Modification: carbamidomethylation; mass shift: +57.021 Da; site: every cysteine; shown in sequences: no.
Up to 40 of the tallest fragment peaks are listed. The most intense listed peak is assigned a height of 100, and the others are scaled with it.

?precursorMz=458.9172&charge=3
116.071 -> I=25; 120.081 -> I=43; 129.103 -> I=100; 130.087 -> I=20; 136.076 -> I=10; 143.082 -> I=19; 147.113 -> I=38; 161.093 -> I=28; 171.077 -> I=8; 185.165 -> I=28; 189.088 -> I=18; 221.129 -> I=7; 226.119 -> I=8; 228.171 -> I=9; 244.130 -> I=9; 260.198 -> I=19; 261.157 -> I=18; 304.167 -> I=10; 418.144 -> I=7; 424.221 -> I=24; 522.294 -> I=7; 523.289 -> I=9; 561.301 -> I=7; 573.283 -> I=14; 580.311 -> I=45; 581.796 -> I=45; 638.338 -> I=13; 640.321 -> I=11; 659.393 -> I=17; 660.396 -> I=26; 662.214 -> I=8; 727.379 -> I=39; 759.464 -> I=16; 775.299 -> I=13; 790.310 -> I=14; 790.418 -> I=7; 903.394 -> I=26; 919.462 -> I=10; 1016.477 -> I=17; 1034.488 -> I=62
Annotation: none
Possible peptides: unknown

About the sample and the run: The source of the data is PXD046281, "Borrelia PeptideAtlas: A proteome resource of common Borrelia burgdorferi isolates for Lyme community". Species of origin: Borreliella burgdorferi. Recorded for this sample: run type: fraction series; strain: B31-5A4; extract: total proteome, high pH reversed-phase fractionation; fraction: fraction 14.